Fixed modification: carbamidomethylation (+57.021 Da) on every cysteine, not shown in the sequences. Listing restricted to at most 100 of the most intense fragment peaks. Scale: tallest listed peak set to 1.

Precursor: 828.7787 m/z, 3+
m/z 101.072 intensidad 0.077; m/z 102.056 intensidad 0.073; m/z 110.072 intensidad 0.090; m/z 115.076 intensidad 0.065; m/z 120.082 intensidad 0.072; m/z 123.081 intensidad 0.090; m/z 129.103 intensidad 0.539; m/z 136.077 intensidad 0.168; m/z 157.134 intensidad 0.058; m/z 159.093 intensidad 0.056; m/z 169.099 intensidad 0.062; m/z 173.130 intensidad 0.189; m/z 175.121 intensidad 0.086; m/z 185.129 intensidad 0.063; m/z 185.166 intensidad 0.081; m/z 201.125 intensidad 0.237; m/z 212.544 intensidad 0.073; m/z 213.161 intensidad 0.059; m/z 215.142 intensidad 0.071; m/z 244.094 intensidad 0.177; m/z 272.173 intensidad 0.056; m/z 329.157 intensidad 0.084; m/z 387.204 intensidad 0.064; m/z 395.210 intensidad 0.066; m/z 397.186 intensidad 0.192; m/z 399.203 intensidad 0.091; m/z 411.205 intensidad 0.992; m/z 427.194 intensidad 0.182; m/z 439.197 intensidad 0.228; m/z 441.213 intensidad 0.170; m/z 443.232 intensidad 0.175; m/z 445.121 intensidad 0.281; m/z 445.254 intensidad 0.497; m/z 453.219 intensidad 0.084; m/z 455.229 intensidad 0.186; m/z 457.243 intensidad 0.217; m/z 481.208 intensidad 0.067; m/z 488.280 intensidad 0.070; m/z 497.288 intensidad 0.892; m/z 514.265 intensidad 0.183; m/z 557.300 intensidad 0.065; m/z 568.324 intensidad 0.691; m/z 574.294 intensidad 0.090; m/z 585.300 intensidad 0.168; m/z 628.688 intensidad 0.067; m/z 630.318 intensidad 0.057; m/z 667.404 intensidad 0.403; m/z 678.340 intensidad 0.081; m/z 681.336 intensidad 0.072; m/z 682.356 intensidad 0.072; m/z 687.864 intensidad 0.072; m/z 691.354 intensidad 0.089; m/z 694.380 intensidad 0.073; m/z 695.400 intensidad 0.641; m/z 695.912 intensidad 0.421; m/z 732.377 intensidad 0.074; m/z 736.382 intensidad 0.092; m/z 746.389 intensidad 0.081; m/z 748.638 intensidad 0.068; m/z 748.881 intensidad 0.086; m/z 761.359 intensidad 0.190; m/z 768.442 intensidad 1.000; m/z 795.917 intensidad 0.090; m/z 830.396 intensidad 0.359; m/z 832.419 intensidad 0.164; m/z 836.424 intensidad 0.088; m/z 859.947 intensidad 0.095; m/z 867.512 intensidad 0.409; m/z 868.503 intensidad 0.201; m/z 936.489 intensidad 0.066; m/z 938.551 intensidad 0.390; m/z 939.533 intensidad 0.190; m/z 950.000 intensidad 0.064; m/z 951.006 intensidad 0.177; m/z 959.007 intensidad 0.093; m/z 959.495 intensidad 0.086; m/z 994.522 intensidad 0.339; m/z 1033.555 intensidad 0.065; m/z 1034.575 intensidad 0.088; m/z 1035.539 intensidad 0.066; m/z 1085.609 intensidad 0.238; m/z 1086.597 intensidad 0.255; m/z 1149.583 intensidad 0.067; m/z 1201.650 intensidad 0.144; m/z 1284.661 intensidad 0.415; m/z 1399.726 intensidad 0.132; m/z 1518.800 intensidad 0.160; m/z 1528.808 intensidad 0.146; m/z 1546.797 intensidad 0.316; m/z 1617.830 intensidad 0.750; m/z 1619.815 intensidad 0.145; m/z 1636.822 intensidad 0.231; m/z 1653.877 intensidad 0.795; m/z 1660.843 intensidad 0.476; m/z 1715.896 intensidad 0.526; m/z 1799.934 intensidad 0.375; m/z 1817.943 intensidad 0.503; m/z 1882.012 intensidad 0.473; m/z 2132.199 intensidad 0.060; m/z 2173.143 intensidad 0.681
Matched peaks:
a2 101.072
Imm-E 102.056
Imm-F 120.082
y1 175.121
b5 443.232
y5 497.288
b6 514.265
y6 568.324
b7 585.300
y7 667.404
b16-H2O²⁺ 691.354
y8 768.442
y9 867.512
y10 938.551
b21-H2O²⁺ 950.000
b21²⁺ 959.007
b22²⁺ 994.522
y11 1085.609
b16 1399.726
a17 1518.800
b17-H2O 1528.808
b17 1546.797
b18 1617.830
b20-H2O 1799.934
b20 1817.943
y20-H2O 1882.012
Shortlist:
  GAGKEAAGKSSGPTSLFAVTVAPPGAR [0.90]
Modified residues: none; Chemical formula: C108H178N32O35; Theoretical neutral mass: 2483.3132 Da; Mass error: +0.4 ppm; Matched intensity: 38%; Bonds covered: 11 of 26; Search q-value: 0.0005; Organism: Mus musculus; Observed mass: 2483.314 Da

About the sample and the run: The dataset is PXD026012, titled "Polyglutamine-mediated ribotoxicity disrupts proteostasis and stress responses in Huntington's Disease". The study covers Homo sapiens and Mus musculus. The study asks how polyglutamine-expanded huntingtin disrupts translation, leading to ribosome pausing, collisions and eIF5A depletion in Huntington's disease models. Proteomics was done on isolated polysomes, including RNase-digested polysomes, and on detergent-resistant aggregate fractions from HD mouse brain and cultured cells. Sample details: method: HCD, Orbitrap MS/MS peak list (MaxQuant). The protein sample was treated with trypsin for digestion. Multiply charged fragments may be listed at their singly charged m/z, since the data were charge-deconvoluted.